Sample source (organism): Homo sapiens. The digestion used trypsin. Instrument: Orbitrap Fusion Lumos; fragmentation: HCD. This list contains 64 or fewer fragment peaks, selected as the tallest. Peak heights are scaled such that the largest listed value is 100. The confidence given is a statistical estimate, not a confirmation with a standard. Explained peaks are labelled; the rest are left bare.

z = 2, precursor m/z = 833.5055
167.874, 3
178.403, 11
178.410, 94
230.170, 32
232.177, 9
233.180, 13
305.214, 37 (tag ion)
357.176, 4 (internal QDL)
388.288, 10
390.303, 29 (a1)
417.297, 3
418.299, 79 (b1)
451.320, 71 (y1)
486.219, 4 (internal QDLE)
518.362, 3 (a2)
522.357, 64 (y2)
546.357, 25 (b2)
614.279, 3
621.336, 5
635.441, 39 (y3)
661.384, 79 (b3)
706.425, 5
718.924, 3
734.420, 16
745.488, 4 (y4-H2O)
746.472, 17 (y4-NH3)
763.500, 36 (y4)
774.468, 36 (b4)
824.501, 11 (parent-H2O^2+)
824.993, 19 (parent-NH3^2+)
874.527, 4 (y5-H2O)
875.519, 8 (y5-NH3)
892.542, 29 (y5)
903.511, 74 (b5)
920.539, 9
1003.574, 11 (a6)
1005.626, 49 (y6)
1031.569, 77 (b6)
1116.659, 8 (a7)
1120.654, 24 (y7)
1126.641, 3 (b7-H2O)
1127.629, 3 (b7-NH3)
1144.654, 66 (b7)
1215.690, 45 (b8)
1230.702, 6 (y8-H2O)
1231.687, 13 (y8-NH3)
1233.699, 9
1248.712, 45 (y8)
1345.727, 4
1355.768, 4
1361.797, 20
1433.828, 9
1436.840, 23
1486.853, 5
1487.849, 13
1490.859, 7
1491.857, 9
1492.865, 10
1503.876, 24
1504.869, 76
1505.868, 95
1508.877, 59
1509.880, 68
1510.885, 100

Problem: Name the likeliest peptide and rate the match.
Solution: {"[+304.2071]-IQDLEQLAK[+304.2071]": "very strong"}